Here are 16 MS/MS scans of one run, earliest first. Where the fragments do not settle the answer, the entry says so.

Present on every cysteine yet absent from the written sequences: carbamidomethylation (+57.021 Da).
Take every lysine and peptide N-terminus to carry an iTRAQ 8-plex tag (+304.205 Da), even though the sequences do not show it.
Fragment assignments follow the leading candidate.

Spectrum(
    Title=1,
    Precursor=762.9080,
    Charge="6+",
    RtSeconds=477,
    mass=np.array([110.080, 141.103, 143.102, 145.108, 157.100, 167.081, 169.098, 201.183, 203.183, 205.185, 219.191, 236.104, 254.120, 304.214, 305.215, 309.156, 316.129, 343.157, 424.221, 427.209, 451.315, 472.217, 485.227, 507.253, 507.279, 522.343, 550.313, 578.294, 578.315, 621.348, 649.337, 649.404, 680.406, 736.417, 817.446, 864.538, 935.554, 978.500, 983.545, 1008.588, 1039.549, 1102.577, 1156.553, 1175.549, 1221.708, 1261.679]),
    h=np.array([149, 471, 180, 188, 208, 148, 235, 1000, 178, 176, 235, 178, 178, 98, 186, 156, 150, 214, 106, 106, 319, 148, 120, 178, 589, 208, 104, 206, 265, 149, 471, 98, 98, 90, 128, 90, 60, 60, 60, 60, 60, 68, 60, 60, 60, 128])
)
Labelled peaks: 451.32 y(1) +K | 935.55 y(7) | 507.28 b(2) +SD | 578.32 b(3) +A | 649.34 b(4) +A | 817.45 b(6) +PA | 550.31 a(3) | 736.42 int(SSKE) | 305.22 tag ion
Rank 1: SDAAPAASDSKPSSAEPAPSSKETPAASEAPSSAAK - 0.60
Precursor neutral mass: 4571.404 Da

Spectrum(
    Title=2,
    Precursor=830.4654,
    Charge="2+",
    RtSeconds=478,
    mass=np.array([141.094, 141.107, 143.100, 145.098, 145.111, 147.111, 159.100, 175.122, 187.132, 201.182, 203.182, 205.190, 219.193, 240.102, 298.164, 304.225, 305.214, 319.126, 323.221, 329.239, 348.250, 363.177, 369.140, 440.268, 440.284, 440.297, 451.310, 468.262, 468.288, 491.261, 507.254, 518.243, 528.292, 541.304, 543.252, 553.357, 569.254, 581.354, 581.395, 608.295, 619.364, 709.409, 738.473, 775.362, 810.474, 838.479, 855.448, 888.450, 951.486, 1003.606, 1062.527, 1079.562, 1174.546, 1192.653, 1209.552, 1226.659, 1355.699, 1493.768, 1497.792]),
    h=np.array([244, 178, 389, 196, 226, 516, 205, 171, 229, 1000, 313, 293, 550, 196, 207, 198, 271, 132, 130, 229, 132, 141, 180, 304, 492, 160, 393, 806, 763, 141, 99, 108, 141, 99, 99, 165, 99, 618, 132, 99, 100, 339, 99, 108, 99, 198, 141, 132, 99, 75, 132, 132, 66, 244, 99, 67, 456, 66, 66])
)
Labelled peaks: 451.31 y(1) +K | 951.49 y(5) | 1079.56 y(6) +Q | 1192.65 y(7) +I | 468.26 b(1) +Y | 581.35 b(2) +I | 709.41 b(3) +Q | 1062.53 y(6)-NH3 | 440.28 a(1) | 553.36 a(2)
Rank 1: YIQEQNEK - 0.45
Precursor neutral mass: 1658.916 Da

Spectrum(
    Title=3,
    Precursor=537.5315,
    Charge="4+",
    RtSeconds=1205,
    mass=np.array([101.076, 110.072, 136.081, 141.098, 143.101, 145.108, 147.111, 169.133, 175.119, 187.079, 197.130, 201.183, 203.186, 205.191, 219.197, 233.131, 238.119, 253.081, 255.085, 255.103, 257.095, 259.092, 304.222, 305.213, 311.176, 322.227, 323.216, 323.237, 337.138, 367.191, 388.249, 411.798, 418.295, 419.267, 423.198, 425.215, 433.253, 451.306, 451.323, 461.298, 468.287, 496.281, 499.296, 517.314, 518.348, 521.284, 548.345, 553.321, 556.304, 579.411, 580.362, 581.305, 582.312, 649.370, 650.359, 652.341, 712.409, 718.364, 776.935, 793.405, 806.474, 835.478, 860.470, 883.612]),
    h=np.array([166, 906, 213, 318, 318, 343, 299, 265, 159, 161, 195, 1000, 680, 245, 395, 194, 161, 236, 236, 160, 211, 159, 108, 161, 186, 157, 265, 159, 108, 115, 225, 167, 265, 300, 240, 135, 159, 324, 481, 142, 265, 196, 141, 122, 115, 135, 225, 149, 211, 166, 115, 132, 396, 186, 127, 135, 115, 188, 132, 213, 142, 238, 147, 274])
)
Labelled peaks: none made
Rank 1: no peptide assigned
Precursor neutral mass: 2146.097 Da

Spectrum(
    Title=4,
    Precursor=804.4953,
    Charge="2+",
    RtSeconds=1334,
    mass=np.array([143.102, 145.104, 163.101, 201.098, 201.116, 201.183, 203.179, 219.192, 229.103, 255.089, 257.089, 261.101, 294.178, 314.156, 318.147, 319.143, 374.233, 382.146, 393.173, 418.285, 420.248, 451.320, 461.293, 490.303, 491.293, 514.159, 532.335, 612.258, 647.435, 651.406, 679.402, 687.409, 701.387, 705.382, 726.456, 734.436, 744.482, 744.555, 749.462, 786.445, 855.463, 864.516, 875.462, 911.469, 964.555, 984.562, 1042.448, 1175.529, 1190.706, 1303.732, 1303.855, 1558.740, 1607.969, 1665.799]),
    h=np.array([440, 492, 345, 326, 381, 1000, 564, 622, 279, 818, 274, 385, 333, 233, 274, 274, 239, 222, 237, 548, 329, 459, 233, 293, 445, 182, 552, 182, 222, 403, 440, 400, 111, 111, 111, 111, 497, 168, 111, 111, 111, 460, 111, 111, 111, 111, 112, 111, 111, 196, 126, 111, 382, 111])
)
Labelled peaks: 451.32 y(1) +K | 647.44 y(3) +PV | 744.48 y(4) +P | 1190.71 y(8) | 532.34 b(2) +LN | 679.40 b(3) +F | 651.41 a(3) | 1607.97 prec
Rank 1: LNFANPPVK - 0.85
Elemental formula: C61[13C]14H122N18[15N]2O18 | Monoisotopic mass: 1606.9656 Da | Precursor neutral mass: 1606.976 Da

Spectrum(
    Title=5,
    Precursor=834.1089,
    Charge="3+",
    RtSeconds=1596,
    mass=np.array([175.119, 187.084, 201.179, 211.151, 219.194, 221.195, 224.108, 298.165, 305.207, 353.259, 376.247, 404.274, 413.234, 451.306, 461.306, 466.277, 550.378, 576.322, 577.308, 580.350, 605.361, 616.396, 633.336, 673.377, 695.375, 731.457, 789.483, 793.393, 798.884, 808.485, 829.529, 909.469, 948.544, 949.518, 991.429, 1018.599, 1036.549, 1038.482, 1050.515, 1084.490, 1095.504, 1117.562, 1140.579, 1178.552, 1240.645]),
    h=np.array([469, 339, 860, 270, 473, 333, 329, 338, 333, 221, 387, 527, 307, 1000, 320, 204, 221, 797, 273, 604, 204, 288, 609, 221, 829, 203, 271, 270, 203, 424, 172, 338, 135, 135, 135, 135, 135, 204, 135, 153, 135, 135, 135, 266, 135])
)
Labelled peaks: none made
Rank 1: unknown
Precursor neutral mass: 2499.305 Da

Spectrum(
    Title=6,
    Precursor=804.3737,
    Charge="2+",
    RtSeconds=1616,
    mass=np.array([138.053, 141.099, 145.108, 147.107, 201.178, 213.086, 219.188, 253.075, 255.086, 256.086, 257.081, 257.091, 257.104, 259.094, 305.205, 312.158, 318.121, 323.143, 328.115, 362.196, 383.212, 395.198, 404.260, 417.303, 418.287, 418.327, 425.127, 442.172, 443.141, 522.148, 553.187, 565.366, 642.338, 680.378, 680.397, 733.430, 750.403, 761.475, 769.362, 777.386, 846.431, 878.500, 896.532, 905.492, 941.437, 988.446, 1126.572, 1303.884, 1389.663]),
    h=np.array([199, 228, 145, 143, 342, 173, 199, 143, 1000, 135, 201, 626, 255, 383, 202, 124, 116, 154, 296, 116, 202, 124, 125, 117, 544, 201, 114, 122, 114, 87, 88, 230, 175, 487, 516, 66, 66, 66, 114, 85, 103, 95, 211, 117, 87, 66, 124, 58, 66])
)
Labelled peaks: none made
Rank 1: not identified
Precursor neutral mass: 1606.733 Da

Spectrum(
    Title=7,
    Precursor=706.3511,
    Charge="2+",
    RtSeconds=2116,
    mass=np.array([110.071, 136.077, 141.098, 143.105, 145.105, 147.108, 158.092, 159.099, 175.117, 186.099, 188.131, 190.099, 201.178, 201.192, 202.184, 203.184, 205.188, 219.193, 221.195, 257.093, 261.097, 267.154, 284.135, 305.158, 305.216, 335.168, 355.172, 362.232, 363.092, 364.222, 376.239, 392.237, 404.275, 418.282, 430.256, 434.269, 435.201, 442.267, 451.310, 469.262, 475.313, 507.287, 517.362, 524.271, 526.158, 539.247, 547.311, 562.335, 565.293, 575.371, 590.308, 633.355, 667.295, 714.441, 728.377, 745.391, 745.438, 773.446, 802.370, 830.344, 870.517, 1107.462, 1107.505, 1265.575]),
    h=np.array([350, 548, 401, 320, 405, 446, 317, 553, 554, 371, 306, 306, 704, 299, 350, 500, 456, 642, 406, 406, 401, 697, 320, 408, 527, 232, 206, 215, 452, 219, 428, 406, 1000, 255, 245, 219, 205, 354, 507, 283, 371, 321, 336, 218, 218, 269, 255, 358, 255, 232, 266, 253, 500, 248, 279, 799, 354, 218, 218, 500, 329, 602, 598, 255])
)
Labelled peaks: none made
Rank 1: no confident match
Precursor neutral mass: 1410.688 Da

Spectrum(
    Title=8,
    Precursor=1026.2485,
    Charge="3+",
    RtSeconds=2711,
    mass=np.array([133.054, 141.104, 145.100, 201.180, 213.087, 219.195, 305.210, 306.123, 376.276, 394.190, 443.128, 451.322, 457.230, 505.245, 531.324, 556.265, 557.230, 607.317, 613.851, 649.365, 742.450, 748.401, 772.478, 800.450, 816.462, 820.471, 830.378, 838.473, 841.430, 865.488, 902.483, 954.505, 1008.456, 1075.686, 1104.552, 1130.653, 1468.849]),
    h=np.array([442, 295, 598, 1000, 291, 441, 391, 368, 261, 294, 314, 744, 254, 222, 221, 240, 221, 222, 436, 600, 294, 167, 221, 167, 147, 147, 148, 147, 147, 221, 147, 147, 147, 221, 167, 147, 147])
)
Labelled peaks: none made
Rank 1: no confident match
Precursor neutral mass: 3075.724 Da

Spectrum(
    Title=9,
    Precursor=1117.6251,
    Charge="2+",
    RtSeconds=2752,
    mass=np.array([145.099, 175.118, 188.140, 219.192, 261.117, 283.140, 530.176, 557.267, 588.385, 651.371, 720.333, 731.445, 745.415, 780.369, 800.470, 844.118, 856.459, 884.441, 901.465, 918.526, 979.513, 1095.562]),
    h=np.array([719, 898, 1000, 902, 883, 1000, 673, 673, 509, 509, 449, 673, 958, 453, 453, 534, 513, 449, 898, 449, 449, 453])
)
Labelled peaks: none made
Rank 1: unassigned
Precursor neutral mass: 2233.236 Da

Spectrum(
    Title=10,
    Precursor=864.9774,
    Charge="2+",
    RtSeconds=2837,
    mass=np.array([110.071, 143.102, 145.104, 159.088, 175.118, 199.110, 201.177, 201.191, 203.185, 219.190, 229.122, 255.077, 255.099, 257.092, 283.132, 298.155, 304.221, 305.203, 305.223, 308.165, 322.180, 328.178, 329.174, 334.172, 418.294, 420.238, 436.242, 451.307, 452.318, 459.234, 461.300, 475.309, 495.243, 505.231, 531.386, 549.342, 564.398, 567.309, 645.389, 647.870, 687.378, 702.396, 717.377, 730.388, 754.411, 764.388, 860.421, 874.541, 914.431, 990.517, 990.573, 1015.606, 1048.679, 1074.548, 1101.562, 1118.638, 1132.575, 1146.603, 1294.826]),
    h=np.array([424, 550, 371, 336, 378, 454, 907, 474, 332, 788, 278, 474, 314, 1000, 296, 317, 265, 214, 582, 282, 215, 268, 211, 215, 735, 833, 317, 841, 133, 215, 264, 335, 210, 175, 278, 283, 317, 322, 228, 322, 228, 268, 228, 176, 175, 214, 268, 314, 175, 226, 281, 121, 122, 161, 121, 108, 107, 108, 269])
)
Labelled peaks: none made
Rank 1: no peptide assigned
Precursor neutral mass: 1727.940 Da

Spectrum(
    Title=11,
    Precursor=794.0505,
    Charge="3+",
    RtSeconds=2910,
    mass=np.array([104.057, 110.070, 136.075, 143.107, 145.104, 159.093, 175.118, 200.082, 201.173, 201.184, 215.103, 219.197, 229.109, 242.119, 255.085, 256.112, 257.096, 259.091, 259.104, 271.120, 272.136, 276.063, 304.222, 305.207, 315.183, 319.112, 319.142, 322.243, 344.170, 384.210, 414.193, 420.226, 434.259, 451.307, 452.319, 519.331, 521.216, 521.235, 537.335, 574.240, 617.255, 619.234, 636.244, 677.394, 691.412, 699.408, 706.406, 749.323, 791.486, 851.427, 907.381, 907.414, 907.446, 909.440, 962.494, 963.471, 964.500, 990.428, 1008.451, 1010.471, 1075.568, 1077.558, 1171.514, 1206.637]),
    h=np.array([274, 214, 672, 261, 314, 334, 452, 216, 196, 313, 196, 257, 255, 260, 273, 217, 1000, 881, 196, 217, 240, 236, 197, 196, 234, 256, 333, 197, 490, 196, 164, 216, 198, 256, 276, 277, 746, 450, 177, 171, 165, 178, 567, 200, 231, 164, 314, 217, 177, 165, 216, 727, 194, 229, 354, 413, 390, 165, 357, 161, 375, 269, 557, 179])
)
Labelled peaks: none made
Rank 1: unknown
Precursor neutral mass: 2379.130 Da

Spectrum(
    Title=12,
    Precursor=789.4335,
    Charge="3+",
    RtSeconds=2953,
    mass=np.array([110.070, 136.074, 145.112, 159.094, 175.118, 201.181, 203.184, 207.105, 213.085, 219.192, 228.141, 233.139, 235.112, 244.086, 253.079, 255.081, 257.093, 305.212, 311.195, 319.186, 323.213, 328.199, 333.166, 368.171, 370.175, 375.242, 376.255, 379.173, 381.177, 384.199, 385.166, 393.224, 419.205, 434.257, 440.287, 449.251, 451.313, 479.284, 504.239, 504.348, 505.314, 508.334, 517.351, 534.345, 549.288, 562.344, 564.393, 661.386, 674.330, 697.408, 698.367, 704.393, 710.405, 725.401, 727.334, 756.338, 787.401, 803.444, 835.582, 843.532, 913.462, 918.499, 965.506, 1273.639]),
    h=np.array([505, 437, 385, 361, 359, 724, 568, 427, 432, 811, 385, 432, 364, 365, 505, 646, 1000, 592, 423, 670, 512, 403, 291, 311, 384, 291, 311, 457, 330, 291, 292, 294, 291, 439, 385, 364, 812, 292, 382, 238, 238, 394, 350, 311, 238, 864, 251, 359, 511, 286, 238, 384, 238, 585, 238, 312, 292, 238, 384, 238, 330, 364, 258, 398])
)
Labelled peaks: none made
Rank 1: no confident match
Precursor neutral mass: 2365.279 Da

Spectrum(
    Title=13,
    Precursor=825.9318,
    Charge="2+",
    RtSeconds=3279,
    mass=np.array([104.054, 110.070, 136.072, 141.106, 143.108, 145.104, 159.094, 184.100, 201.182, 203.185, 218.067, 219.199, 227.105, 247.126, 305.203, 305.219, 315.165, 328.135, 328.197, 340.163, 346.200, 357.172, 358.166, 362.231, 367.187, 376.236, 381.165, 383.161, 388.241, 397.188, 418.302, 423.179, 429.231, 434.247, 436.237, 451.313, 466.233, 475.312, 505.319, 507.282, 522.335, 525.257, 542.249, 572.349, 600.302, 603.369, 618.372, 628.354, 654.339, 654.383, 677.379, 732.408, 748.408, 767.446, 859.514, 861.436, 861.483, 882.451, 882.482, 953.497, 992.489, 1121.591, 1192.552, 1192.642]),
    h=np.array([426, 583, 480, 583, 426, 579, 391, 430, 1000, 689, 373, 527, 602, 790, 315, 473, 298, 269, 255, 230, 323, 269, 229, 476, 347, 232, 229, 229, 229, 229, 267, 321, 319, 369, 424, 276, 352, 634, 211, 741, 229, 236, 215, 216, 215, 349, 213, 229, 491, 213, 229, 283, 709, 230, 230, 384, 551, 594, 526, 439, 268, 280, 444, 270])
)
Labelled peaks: none made
Rank 1: not identified
Precursor neutral mass: 1649.849 Da

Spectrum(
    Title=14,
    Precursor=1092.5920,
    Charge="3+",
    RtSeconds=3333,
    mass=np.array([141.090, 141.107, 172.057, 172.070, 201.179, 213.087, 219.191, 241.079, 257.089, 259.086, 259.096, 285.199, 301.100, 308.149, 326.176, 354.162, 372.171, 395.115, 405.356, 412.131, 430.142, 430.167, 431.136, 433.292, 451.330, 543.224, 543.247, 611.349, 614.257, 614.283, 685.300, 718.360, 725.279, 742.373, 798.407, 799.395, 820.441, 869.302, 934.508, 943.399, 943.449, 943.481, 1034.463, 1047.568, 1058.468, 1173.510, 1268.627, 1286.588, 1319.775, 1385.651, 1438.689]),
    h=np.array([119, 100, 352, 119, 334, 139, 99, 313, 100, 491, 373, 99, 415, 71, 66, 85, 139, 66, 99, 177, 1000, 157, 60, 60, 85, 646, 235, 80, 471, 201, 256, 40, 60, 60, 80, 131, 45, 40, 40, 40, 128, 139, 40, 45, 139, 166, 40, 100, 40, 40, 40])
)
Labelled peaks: none made
Rank 1: no confident match
Precursor neutral mass: 3274.754 Da

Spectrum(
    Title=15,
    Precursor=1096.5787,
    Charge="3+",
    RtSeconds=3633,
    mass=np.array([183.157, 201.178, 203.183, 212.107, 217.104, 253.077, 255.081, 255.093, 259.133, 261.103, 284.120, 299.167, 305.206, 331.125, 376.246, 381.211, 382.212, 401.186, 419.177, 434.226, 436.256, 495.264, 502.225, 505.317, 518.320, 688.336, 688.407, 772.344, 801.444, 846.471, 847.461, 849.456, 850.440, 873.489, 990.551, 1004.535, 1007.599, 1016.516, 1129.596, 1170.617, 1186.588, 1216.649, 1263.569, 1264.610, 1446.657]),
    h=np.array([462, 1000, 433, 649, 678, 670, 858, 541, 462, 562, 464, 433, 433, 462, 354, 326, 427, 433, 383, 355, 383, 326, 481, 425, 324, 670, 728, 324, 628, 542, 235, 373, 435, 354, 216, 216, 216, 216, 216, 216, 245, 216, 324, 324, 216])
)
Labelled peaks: none made
Rank 1: not identified
Precursor neutral mass: 3286.714 Da

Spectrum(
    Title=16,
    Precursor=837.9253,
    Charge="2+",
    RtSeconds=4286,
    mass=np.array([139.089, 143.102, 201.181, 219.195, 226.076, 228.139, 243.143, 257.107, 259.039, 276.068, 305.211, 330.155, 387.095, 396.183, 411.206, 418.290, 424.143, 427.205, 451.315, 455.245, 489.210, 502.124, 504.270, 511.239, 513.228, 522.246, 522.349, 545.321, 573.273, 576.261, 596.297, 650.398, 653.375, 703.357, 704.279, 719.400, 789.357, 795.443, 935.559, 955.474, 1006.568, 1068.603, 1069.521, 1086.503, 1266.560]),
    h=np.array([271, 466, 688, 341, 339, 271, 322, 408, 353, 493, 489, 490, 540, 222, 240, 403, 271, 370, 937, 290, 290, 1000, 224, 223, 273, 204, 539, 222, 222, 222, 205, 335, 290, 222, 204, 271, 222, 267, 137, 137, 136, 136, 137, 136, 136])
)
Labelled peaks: none made
Rank 1: no confident match
Precursor neutral mass: 1673.836 Da

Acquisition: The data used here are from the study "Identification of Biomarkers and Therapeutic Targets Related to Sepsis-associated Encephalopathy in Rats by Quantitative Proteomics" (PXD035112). The material is from Rattus norvegicus. Conditions of this sample: strain: Sprague-Dawley; material: whole brain tissue; time: 24 h after surgery; mixed groups: cecal ligation and puncture sepsis and sham surgery. Proteolytic enzyme: trypsin. What were the spectra measured on? TripleTOF 5600.